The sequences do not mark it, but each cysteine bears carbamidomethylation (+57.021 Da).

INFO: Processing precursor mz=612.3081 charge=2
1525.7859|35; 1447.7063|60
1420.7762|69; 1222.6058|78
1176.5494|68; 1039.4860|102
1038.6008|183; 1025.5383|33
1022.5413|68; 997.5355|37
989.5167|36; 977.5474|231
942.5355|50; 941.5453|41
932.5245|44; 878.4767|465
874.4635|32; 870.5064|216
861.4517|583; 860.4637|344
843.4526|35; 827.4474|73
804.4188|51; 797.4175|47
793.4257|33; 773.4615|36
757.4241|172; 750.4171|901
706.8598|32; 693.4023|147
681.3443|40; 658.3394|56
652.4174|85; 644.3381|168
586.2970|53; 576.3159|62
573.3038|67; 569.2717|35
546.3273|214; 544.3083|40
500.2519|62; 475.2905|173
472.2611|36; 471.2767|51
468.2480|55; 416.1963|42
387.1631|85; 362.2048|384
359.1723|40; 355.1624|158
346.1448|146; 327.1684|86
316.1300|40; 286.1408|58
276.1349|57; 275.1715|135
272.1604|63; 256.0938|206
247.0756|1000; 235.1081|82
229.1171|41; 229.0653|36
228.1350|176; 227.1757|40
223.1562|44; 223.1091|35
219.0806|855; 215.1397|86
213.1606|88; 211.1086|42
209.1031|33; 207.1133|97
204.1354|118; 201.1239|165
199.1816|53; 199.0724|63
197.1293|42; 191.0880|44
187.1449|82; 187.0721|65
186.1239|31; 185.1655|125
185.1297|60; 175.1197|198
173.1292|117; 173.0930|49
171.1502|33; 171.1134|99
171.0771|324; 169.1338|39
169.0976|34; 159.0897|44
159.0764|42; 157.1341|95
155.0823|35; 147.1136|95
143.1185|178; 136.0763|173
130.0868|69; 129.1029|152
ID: DMVQGFALSAGK (99%)
Modifications: none; Molecular formula: C53H86N14O17S; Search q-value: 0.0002; Measured neutral mass: 1222.602 Da; Residues the ladder does not order: D1-M2
Peak assignments: 247.0756 -> b2 | 750.4171 -> y8 | 219.0806 -> a2 | 861.4517 -> y9-17 | 878.4767 -> y9 | 362.2048 -> y4 | 860.4637 -> y9-18 | 977.5474 -> y10 | 546.3273 -> y6 | 228.1350 -> internal-VQ | 475.2905 -> y5 | 201.1239 -> internal-LS | 129.1029 -> y1-18 | 693.4023 -> y7 | 346.1448 -> b3 | 275.1715 -> y3 | 204.1354 -> y2 | 173.1292 -> internal-LS-28 | 147.1136 -> y1 | 157.1341 -> internal-AL-28 | 130.0868 -> y1-17 | 272.1604 -> internal-ALS | 185.1297 -> internal-AL | 276.1349 -> internal-GFA | 416.1963 -> internal-MVQG | 159.0764 -> internal-SA | 229.0653 -> b2-18 | 186.1239 -> y2-18

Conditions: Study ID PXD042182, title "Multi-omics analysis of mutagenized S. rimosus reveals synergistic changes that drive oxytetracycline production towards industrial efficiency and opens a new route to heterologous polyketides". Biological source: Streptomyces rimosus subsp. rimosus. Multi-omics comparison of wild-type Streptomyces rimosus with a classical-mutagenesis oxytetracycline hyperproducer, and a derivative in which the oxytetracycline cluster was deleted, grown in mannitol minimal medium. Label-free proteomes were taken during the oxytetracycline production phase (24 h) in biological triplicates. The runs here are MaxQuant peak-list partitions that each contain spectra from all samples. Conditions of this sample: material: cells. The digestion used trypsin. Instrument = Q Exactive HF. Where isotope peaks gave a fragment's charge, it was converted to its singly charged m/z.